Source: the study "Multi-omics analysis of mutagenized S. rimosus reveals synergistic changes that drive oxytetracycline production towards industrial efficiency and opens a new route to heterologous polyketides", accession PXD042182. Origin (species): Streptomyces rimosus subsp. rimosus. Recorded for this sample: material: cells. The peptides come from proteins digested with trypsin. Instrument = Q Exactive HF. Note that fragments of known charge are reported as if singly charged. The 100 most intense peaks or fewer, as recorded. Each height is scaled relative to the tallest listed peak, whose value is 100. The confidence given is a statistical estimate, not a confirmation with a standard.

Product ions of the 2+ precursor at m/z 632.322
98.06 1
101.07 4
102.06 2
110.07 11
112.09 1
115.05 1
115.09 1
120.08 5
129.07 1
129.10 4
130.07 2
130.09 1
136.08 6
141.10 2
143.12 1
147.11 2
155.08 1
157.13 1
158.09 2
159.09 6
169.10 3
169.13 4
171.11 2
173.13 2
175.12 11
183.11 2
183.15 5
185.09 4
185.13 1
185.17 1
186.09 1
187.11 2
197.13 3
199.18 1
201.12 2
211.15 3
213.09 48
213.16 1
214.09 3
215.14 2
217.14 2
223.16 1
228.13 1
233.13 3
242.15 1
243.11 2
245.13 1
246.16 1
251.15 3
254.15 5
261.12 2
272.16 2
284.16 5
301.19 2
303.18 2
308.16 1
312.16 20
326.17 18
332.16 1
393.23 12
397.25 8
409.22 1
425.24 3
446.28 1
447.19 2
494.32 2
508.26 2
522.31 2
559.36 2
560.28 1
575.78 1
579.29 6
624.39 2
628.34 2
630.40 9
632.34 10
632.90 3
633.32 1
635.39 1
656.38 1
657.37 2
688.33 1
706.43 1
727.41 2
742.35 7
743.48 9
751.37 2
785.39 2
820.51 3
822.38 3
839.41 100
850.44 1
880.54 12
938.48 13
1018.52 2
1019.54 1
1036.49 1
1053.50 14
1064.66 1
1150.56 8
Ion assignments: 175.12 y_1; 246.16 y_2; 393.23 y_3; 508.26 y_4; 579.29 y_5; 742.35 y_6; 839.41 y_7; 938.48 y_8; 1053.50 y_9; 1150.56 y_10; 575.78 y_10²⁺; 211.15 b_2; 326.17 b_3; 425.24 b_4; 158.09 y_1-NH3; 822.38 y_7-NH3; 308.16 b_3-H2O; 183.15 a_2; 397.25 a_4; 169.13 VP-CO internal; 185.09 PD-CO internal; 197.13 VP internal; 213.09 PD internal; 233.13 PY-CO internal; 261.12 PY internal; 312.16 PDV internal; 332.16 PYA internal; 447.19 PYAD internal; 112.09 immonium R-NH3; 120.08 immonium F; 136.08 immonium Y; 214.09 PD internal M+1
Possible peptides:
#1 IPDVPYADFAR: confident
Formula: C59H86N14O17
Matched intensity: 65%
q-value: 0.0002
Taxon: Streptomyces rimosus
Measured neutral mass: 1262.629 Da
Residues whose order the peaks leave open: none